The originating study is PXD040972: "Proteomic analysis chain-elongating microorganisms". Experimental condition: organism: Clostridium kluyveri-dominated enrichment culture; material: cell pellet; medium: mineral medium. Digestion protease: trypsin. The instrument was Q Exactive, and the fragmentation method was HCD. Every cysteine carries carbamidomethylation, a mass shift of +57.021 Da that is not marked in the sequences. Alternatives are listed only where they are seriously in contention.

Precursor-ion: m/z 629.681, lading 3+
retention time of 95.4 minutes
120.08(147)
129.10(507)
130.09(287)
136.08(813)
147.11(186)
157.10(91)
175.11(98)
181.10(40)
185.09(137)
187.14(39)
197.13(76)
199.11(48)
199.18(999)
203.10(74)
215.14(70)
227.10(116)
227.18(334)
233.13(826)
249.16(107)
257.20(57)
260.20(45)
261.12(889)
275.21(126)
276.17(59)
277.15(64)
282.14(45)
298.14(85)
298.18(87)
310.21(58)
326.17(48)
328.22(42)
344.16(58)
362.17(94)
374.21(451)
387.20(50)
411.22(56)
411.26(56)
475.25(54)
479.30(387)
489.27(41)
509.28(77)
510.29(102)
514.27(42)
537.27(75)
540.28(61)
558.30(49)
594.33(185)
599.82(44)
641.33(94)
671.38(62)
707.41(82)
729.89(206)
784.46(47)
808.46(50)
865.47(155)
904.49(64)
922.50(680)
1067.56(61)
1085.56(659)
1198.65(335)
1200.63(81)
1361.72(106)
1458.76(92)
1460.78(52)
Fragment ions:
y1 +K	147.11
y2 +K	275.21
y4 +GF	479.30
y5 +D	594.33
y6 +L	707.41
y7 +T	808.46
y8 +G	865.47
y9 +G	922.50
y10 +Y	1085.56
y11 +L	1198.65
y11^2	599.82
y12 +Y	1361.72
y13 +P	1458.76
y13^2	729.89
b2 +IL	227.18
b3 +T	328.22
y1-18	129.10
y1-17	130.09
y2-18	257.20
y9-18	904.49
y10-18	1067.56
b3-18	310.21
b4-18	411.26
b6-18	671.38
b7-18	784.46
a2	199.18
internal-TT-28	175.11
internal-TP-18	181.10
internal-TT-18	185.09
internal-LT-28	187.14
internal-LT-18	197.13
internal-TP	199.11
internal-TT	203.10
internal-LT	215.14
internal-PY-28	233.13
internal-YL-28	249.16
internal-PY	261.12
internal-FK	276.17
internal-YL	277.15
internal-TPY-18	344.16
internal-TPY	362.17
internal-PYL	374.21
internal-TPYL	475.25
internal-PYLY	537.27
F immonium	120.08
Y immonium	136.08
Peptide: ILTTPYLYGGTLDGFKK, probability 99%
Modifications: none
Calculated mass: 1886.0190 Da
Share of listed intensity explained: 89%
Cleavages seen: 14 of 16
Measured neutral mass: 1886.021 Da